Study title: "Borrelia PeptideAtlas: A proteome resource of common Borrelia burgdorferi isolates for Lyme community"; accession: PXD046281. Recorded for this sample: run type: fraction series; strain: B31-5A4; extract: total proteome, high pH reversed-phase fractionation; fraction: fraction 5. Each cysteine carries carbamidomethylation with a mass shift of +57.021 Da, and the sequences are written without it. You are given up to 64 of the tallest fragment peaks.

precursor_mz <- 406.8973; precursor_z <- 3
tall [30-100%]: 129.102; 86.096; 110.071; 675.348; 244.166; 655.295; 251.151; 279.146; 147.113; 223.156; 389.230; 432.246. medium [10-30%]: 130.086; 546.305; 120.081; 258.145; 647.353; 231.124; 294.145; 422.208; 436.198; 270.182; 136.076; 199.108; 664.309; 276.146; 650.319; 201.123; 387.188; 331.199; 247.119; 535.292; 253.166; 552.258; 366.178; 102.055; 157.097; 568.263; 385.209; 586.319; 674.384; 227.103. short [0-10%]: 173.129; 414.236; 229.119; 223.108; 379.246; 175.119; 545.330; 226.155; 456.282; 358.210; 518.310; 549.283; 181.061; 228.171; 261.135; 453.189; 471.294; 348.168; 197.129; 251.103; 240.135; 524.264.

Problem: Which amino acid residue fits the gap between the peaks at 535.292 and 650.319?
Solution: gap=115.027; residue=aspartate (D); residue mass=115.027

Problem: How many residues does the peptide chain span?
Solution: A total of 10 residues.

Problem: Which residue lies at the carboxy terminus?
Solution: Lysine, symbol K.

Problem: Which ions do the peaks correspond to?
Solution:
- y(1) +K, 147.113
- y(3) +M[Oxidation]Q, 422.208
- y(4) +L, 535.292
- y(5) +D, 650.319
- b(2) +VK, 228.171
- b(4) +VE, 456.282
- y(1)-H2O, 129.102
- y(1)-NH3, 130.086
- y(2)-NH3, 258.145
- y(3)-CH4SO, 358.210
- y(4)-CH4SO, 471.294
- y(5)-CH4SO, 586.319
- Imm-L/I, 86.096
- Imm-E, 102.055

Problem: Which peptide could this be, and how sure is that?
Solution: {"VKVELDLM[Oxidation]QK": 0.99}

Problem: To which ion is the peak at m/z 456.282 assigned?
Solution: m/z 456.282 is due to b(4), that is, the first 4 residues (VKVE), charge 1+.

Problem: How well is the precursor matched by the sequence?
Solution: From the calculated m/z, 406.8969, an error of +0.9 ppm follows.

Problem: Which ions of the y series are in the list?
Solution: y1, y3, y4 and y5.